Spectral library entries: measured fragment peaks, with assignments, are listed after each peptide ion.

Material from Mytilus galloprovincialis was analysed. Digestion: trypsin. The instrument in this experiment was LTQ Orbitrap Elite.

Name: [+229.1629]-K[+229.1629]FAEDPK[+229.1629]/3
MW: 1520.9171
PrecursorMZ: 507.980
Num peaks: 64
120.081 3 Imm-F
156.123 3
173.150 3
186.153 4
188.160 4
219.147 2
221.160 4
229.167 2
230.170 54 whole tag
244.165 3
247.197 3
253.242 80
253.254 47
255.248 100
255.261 78
257.267 50
259.275 70
280.220 4
294.216 3 b_1²⁺
298.176 3
301.186 2
315.203 6
315.259 3
316.200 3
319.211 3
330.271 2
351.312 3
367.751 4 b_2²⁺
376.275 12 y_1
403.271 2 b_3²⁺
431.303 2
432.312 8
453.792 3
473.328 72 y_2
559.431 2 a_1
576.370 3
579.375 3
587.425 6 b_1
588.357 3 y_3
633.398 6
635.419 9
648.405 2
650.416 2
682.400 3
682.899 6
706.502 5 a_2
779.459 3
788.432 3 y_5
820.440 2
822.503 3
859.591 3
891.475 7
892.480 13
894.486 21
934.573 2 b_4
935.499 3 y_6
977.612 9
1049.605 32 b_5
1205.666 4
1207.664 3
1211.698 6
1213.674 2
1365.801 6
1442.959 2
P(correct): 99%

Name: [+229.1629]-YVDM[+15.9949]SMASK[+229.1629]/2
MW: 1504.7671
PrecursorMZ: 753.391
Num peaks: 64
110.096 5
136.076 4 Imm-Y
141.102 9
167.118 2
173.150 4
175.156 2
186.153 6
188.160 7
195.113 5
212.140 9
230.170 93 whole tag
248.180 3
253.242 57
253.254 56
255.248 69
255.261 51
257.165 5
257.255 64
259.262 100
259.275 59
285.159 2
286.192 3
330.270 3
331.213 4
342.181 3
351.311 4
359.208 2
365.239 27 a_1
376.275 14 y_1
393.234 25 b_1
463.308 26 y_2
492.302 8 b_2
534.344 10 y_3
579.334 19 a_3
588.353 3
591.365 6
607.328 29 b_3
665.386 14 y_4
690.363 4 b_4-CH4SO
704.444 4
720.346 7
734.403 3 y_5-H2O
760.383 5
777.400 8 b_5-CH4SO
835.456 12 y_6-CH4SO
880.432 3
908.433 5 b_6-CH4SO
950.483 6 y_7-CH4SO
972.424 2
979.466 2
1049.541 4
1067.510 2
1084.503 3
1124.320 2
1202.072 2
1212.843 2
1283.641 11
1286.649 10
1348.646 3
1370.444 3
1397.128 2
1441.770 10
1472.384 2
1510.710 2
P(correct): 99%